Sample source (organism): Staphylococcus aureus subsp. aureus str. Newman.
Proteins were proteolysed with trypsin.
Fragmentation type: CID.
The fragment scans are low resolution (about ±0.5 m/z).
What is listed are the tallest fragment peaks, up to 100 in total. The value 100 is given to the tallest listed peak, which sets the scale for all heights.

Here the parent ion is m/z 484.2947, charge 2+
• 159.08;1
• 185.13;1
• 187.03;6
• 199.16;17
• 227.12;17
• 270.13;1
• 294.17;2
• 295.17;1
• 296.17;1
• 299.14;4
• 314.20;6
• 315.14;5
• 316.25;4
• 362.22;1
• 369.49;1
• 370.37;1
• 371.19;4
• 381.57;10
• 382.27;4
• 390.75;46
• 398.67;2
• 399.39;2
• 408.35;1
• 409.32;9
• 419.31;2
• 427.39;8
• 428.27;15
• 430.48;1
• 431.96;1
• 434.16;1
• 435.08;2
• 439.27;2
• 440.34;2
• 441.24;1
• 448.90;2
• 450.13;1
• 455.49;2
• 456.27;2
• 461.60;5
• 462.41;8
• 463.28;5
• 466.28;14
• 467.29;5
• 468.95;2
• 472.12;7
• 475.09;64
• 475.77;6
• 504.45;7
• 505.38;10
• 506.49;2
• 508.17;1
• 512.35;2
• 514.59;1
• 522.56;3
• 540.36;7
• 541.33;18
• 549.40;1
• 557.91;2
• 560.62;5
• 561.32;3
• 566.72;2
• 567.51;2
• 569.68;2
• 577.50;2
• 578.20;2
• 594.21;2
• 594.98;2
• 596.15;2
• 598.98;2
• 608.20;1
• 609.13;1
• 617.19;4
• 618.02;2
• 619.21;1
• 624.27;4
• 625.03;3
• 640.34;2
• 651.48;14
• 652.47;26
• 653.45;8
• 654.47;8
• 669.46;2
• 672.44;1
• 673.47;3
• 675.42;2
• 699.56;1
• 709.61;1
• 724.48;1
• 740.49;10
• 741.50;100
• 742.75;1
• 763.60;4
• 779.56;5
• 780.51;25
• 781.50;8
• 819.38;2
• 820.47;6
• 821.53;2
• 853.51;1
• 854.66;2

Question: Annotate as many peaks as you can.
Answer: 314.20 (y2), 428.27 (y3), 741.50 (y6), 227.12 (b2), 540.36 (b5), 654.47 (b6), 199.16 (a2), 475.09 (parent-18^2+)

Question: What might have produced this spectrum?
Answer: IITIVNER[+10.0083], fairly high, 90% or IITVINER[+10.0083], very low, 5%
These differ by one swap of neighbours.

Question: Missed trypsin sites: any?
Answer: It has none.

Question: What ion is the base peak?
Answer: The peak at m/z 741.50 belongs to y6, i.e. the last 6 residues (TIVNER), charge 1+.

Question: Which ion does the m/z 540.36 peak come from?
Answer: mz=540.36; ion=b5; description=the first 5 residues (IITIV), charge 1+

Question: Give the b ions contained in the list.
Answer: b2, b5 and b6.